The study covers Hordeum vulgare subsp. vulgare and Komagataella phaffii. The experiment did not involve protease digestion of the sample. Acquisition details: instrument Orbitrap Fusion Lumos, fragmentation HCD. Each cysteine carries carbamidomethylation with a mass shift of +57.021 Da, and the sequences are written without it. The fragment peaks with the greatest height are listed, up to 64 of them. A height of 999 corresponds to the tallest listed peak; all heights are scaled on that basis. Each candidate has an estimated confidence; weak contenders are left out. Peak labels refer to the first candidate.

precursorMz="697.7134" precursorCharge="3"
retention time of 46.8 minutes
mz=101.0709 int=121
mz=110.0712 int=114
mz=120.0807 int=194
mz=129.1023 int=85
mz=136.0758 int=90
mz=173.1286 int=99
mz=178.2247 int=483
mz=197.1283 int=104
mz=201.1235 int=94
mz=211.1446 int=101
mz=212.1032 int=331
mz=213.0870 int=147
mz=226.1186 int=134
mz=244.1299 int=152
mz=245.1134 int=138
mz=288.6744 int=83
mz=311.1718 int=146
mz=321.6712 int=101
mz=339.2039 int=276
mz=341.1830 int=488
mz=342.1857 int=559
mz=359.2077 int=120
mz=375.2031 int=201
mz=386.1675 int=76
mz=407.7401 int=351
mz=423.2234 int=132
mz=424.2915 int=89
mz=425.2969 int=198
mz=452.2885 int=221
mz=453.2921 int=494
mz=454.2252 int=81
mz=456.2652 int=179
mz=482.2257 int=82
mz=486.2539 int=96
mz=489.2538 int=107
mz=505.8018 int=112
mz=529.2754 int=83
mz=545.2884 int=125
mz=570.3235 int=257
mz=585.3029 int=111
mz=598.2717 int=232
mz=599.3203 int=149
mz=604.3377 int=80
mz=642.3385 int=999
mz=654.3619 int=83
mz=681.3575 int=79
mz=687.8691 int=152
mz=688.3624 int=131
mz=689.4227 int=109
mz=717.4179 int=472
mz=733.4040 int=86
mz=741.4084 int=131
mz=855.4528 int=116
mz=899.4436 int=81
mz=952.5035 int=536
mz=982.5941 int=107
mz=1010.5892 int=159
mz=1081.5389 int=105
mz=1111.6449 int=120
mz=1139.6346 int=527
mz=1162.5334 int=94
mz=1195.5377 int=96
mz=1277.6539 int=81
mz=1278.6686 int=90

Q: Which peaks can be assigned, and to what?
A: 545.2884 (y4), 642.3385 (y5), 321.6712 (y5^2), 741.4084 (y6), 855.4528 (y7), 952.5035 (y8), 1081.5389 (y9), 1277.6539 (y11), 687.8691 (y12^2), 604.3377 (b5), 717.4179 (b6), 359.2077 (b6^2), 407.7401 (b7^2), 456.2652 (b8^2), 1010.5892 (b9), 505.8018 (b9^2), 1139.6346 (b10), 570.3235 (b10^2), 244.1299 (b4-H2O^2), 689.4227 (a6), 982.5941 (a9), 1111.6449 (a10), 197.1283 (PV internal), 211.1446 (LP internal), 212.1032 (PN internal), 311.1718 (PNV internal), 423.2234 (PPVE internal), 110.0712 (Imm-H)

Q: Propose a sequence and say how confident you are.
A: {"HNRPVLPPVEPNVPPSRW": "near certain"}

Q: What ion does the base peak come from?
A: That peak, m/z 642.3385, is y5: the last 5 residues (PPSRW), charge 1+.